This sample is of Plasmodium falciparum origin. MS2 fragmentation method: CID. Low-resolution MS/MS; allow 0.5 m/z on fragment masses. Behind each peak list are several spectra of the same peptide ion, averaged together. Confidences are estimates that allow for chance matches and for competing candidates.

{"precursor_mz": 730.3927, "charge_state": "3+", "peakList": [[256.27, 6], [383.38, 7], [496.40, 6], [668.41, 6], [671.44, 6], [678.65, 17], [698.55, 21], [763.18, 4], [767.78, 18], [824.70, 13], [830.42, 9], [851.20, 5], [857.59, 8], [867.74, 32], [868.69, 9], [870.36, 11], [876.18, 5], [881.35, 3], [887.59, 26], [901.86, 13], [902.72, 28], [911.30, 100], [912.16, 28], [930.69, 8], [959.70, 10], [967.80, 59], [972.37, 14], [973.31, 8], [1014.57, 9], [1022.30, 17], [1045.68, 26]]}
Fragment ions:
b(3): 256.27
y(3): 383.38
y(4): 496.40
y(18)+++: 678.65
y(13)++: 767.78
y(15)++: 867.74
y(7): 887.59
y(16)++: 911.30
y(17)++: 967.80
b(18)++: 972.37
b(19)++: 1022.30
y(9): 1045.68
Proposed peptide: VGVISSIDKNMGTYDIIHVK (0.99)
Bond coverage: 11 of 19 | Order taken from the database: V1-G2, S6-I7, D8-M11, G12-T13, Y14-I16